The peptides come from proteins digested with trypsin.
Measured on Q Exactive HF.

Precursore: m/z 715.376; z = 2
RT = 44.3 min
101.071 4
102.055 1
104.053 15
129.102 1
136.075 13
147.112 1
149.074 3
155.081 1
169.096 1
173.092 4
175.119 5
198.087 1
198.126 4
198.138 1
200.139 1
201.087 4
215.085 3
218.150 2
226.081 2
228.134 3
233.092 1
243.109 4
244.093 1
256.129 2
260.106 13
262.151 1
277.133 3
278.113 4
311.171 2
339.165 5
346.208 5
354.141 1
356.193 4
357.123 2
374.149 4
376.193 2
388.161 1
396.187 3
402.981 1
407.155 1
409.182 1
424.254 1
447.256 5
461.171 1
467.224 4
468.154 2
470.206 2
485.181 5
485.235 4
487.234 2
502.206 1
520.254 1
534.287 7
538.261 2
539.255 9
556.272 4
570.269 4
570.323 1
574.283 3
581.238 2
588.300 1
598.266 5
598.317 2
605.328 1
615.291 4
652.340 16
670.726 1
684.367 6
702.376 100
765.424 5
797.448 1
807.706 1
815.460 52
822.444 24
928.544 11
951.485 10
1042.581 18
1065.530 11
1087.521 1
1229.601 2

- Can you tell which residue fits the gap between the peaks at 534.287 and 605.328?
  Spacing 71.041 -> alanine (A), residue mass 71.037.

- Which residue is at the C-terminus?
  The residue is lysine (K).

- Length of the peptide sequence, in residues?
  15 residues long.

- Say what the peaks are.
  a2 101.071; immonium M 104.053; y1-H2O 129.102; y1 147.112; internal PA 169.096; y2-H2O 200.139; y2 218.150; internal NI 228.134; internal QN 243.109; internal PAS 256.129; b3 260.106; y4 346.208; internal QNI 356.193; internal MQN 374.149; b4 388.161; y5 447.256; b5-NH3 485.181; internal PASTGA 485.235; internal MQNI 487.234; b5 502.206; y6 534.287; y7-NH3 588.300; b6-NH3 598.266; y7 605.328; b6 615.291; y8-H2O 684.367; y8 702.376; y9-H2O 797.448; y9 815.460; y10 928.544; y11 1042.581

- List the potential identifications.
  GAMQNIIPASTGAAK
Confidence in the match: high

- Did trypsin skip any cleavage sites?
  No missed cleavages.

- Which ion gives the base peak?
  m/z 702.376 corresponds to y8, i.e. the last 8 residues (PASTGAAK), charge 1+.

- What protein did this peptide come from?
  Glyceraldehyde-3-phosphate dehydrogenase (P20287), residues 202 to 216; the same sequence is also encoded elsewhere (other genes: 2).

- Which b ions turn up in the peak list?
  b3, b4, b5 and b6.